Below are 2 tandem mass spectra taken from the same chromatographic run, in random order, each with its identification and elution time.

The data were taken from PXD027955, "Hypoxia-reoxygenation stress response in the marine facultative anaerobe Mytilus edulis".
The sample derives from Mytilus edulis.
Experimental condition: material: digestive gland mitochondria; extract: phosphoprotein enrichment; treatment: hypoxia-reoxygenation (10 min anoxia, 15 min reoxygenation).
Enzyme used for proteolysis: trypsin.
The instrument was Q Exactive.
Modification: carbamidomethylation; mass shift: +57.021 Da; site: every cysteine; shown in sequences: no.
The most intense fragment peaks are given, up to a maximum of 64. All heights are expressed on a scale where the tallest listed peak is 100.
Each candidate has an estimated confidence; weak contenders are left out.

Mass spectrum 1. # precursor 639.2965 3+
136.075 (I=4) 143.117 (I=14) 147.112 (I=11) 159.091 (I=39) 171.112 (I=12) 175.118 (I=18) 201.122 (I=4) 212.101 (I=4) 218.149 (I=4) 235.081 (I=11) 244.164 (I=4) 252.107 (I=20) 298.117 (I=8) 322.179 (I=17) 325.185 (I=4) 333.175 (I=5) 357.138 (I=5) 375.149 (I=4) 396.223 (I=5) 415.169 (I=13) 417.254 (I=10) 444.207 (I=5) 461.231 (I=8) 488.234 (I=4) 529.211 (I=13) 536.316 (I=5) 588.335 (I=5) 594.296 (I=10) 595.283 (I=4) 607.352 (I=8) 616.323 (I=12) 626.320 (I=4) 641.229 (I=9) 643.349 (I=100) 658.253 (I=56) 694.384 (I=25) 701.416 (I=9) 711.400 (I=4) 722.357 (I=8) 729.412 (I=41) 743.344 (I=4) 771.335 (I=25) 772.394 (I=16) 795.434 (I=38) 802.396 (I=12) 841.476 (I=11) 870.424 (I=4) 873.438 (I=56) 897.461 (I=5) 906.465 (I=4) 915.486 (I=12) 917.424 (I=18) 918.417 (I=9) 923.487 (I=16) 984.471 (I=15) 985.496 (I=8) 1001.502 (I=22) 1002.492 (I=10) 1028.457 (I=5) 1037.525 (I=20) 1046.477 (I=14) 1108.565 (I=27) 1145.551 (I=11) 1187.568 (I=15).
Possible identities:
- NHYNEIVEN(deam)NNLQADK: strong, 90%
Marked peaks:
mz,ion
136.075,immonium Y
147.112,y1
235.081,b2-NH3
252.107,b2
333.175,y3
415.169,b3
444.207,y4-NH3
461.231,y4
529.211,b4
641.229,b5-NH3
658.253,b5
743.344,a6
771.335,b6
802.396,y7
917.424,y8
1028.457,y9-H2O
1046.477,y9
Eluted at 54.9 min

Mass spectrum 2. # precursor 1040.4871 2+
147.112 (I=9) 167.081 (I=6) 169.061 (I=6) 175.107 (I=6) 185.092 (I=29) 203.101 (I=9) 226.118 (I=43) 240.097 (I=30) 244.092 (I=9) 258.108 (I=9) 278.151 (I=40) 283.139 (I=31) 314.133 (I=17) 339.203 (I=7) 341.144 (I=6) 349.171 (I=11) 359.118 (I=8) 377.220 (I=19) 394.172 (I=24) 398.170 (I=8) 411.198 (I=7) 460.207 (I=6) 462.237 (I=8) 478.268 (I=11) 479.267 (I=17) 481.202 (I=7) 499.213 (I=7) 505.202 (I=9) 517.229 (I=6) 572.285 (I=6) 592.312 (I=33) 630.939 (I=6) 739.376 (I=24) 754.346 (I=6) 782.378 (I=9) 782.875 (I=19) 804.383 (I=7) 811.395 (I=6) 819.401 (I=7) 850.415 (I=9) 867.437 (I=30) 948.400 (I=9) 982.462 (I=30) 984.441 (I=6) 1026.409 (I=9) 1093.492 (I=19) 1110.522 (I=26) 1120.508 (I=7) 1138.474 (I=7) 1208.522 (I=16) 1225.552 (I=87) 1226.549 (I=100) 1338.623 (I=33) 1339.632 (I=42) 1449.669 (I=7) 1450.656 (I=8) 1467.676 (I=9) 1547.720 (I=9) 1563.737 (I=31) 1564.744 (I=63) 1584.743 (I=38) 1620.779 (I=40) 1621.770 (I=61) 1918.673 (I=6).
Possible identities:
- TTEQGPQIDQDQFNTVMK: very strong, 99%
Marked peaks:
mz,ion
147.112,y1
175.107,a2
185.092,b2-H2O
203.101,b2
226.118,int PQ
240.097,int EQ-H2O
244.092,int DQ
258.108,int EQ
278.151,y2
283.139,int QGP
314.133,b3-H2O
339.203,int PQI
359.118,int DQD
377.220,y3
411.198,int QGPQ
460.207,b4
462.237,int FNTV
478.268,y4
499.213,b5-H2O
505.202,int DQFN
517.229,b5
592.312,y5
739.376,y6
782.378,y13++
850.415,y7-NH3
867.437,y7
982.462,y8
1093.492,y9-NH3
1110.522,y9
1208.522,y10-NH3
1225.552,y10
1226.549,y10 13C
1338.623,y11
1339.632,y11 13C
1449.669,y12-NH3
1563.737,y13
1620.779,y14
1621.770,y14 13C
Eluted at 82.3 min